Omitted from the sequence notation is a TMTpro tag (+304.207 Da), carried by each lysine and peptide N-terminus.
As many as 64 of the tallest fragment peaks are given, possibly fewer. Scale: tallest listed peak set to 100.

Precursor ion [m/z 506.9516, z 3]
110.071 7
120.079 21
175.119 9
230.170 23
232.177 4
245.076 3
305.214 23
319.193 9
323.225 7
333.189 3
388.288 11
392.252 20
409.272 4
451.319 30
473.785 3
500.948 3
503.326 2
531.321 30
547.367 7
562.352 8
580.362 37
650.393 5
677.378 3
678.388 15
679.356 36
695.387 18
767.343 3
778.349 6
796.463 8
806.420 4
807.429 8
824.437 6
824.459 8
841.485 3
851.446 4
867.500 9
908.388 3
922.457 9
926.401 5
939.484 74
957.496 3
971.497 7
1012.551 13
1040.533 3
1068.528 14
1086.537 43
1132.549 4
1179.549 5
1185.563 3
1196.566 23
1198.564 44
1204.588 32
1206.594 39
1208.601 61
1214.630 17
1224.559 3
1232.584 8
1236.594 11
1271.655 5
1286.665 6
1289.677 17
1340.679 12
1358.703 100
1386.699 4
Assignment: SRFEDEK
Reliability: 99%
Chemical formula: C54[13C]14H109N13[15N]4O21
Precursor error: -0.3 ppm
Intensity explained: 34%
Source protein: Nuclear mitotic apparatus protein 1 (Numa1, E9Q7G0)
Location: 453-459
Taxon: Mus musculus
Measured neutral mass: 1517.833 Da
Stretches of unproven order: S1-R2
Labelled peaks: 939.484 b5, 580.362 y2, 451.319 y1, 531.321 b2-NH3, 305.214 cleaved tag, 120.079 F immonium, 695.387 y3, 678.388 b3-NH3, 1068.528 b6, 922.457 b5-NH3, 824.459 b4, 807.429 b4-NH3, 562.352 y2-H2O, 796.463 a4, 971.497 y5, 824.437 y4, 806.420 y4-H2O, 1040.533 a6, 677.378 y3-H2O, 500.948 parent-H2O+++

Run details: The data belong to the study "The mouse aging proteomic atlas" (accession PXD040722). The material is from Mus musculus. Digestion of the proteins employed trypsin. Mass spectrometer used: Orbitrap Fusion Lumos.